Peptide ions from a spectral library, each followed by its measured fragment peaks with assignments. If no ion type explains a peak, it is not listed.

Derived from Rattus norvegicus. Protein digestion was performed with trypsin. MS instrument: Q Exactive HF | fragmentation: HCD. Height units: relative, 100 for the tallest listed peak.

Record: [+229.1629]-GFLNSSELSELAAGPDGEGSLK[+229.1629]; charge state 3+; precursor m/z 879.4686
102.056 19 imm E
199.072 22 internal SE-18
213.087 14 internal PD
217.082 16 internal SE
230.171 23 cleaved tag
270.109 14 internal GPD
312.155 15 internal SEL-18
330.169 9 internal SEL
376.276 77 y1
489.361 34 y2
507.279 10 y8-18^2
516.283 43 y8^2
535.789 8 y9-18^2
544.794 26 y9^2
547.344 13 b3
576.395 22 y3
580.310 8 y10^2
633.415 82 y4
661.390 18 b4
748.423 21 b5
762.457 13 y5
817.442 7 b6-18
818.447 7 b6-18 M+1
819.481 50 y6
835.453 22 b6
934.503 13 y7
964.495 84 b7
1031.559 96 y8
1070.565 8 y9-18
1077.578 37 b8
1088.581 100 y9
1159.619 57 y10
1164.610 17 b9
1230.654 24 y11
1293.654 46 b10
1406.744 20 b11
1477.779 24 b12
1548.813 15 b13
Confidence: 0.99